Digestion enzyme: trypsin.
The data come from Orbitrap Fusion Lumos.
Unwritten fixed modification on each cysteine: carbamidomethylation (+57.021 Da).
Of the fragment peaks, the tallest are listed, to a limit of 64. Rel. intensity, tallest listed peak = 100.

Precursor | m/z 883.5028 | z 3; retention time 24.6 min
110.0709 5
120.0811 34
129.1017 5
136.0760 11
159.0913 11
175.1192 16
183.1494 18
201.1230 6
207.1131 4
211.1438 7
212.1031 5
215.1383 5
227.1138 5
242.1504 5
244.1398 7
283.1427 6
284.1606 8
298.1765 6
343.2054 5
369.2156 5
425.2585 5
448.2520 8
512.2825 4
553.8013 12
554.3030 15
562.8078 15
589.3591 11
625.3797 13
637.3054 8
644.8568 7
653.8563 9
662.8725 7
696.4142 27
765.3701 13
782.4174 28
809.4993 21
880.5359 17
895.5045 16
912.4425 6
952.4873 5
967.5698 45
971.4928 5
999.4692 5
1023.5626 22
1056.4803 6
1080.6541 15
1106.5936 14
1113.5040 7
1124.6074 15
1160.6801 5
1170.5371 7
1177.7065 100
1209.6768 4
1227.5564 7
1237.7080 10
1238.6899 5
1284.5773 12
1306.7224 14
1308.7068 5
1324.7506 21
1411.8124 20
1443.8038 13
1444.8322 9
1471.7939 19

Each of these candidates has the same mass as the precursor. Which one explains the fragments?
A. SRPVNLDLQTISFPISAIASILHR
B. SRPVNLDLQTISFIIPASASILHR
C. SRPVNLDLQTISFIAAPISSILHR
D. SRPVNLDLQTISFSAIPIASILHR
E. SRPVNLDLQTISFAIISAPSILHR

The answer is A. Tally of matched b and y ions: 23 for A, 20 for B, 19 for C, 21 for D and 19 for E.

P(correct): 99%
Annotation:
1177.7065  y11
967.5698  y9
120.0811  imm. F
782.4174  b7
696.4142  y6
1023.5626  b9
809.4993  y7
1324.7506  p^2
1411.8124  y13
1471.7939  b13
183.1494  internal PI-CO
880.5359  y8
895.5045  b8
175.1192  y1
554.3030  b5
1124.6074  b10
562.8078  b10^2
1080.6541  y10
1106.5936  b10-H2O
1306.7224  b12-H2O
1443.8038  a13
625.3797  y5
553.8013  b10-H2O^2
589.3591  y11^2
1237.7080  b11
653.8563  b12-H2O^2
448.2520  b8^2
211.1438  internal PI
244.1398  b2
662.8725  b12^2
298.1765  internal PIS
201.1230  internal IS
110.0709  imm. H
215.1383  internal TI
242.1504  internal LQ
369.2156  internal PISA
227.1138  b2-NH3
425.2585  y3
1160.6801  y11-NH3
512.2825  b9^2